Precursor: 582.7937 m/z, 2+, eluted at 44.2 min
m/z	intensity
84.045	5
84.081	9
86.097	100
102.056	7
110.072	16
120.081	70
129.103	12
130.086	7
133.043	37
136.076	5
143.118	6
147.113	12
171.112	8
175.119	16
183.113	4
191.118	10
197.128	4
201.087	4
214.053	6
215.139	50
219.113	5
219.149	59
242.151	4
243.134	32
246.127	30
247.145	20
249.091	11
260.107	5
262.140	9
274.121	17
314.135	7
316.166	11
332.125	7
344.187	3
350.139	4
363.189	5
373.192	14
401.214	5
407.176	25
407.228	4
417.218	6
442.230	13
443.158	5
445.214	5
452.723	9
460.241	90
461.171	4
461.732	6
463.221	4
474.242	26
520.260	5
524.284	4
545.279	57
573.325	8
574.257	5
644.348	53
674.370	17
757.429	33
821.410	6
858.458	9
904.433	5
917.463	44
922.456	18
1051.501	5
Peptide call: IETM(ox)TIPTDK (confidence 0.99)
Calculated mass: 1163.5744 Da
Error: -1.3 ppm
Intensity explained: 41%
Cleavages seen: 9 of 9
Organism: Paracoccus denitrificans
Measured neutral mass: 1163.573 Da
Order taken from the database: none
Ion assignments:
84.045,immonium E-H2O
84.081,immonium K-NH3
86.097,immonium L/I
102.056,immonium E
129.103,y1-H2O
130.086,y1-NH3
147.113,y1
215.139,a2
243.134,b2
262.140,y2
314.135,PTD internal
350.139,TM(ox)T internal
363.189,y3
442.230,y4-H2O
452.723,y8-H2O(2+)
460.241,y4
461.732,y8(2+)
463.221,TM(ox)TI internal
573.325,y5
574.257,b5-H2O
674.370,y6
821.410,y7
858.458,y8-CH4SO
922.456,y8
1051.501,y9
Likely co-fragmented peptide: FVC(cam)LVAGNQR, 2+, precursor 582.30. Ions: y1 175.119, b2 247.145, b3 407.176, y3 417.218, y4 474.242, b4 520.260, y5 545.279, y6 644.348, y7 757.429, y8 917.463

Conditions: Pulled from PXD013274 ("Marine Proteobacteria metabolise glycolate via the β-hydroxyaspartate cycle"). Organism of origin: Paracoccus denitrificans PD1222. The sample: strain: PD1222; material: cells; time: mid-exponential phase; extract: SDS lysate, tryptic peptides (SP3). Protein cleavage by trypsin. Instrument used: Q Exactive.